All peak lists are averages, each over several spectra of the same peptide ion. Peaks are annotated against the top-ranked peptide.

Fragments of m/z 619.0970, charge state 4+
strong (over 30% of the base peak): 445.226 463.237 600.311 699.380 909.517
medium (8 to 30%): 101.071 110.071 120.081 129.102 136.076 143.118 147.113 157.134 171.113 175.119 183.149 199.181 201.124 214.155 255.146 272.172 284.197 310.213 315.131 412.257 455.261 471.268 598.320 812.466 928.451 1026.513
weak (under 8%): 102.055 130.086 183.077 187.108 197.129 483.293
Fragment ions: 101.071 -> Q immonium, 102.055 -> E immonium, 143.118 -> a2, 171.113 -> b2, 175.119 -> y1, 255.146 -> y2-NH3, 272.172 -> y2, 284.197 -> b3, 310.213 -> int(PLV), 315.131 -> int(QAD), 412.257 -> b4, 455.261 -> y8^2+, 471.268 -> y4, 483.293 -> b5, 598.320 -> b6, 600.311 -> y5, 699.380 -> y6, 812.466 -> y7, 909.517 -> y8, 1026.513 -> b10
Ranked matches: {"VAIQADVDDVLAQLIPLVEAQPR": "very high"}
Modified residues: none
From protein: Acetolactate synthase isozyme 1 large subunit (ilvB, P08142)
Protein positions: 321-343

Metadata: Organism(s): Escherichia coli. Which fragmentation method? HCD.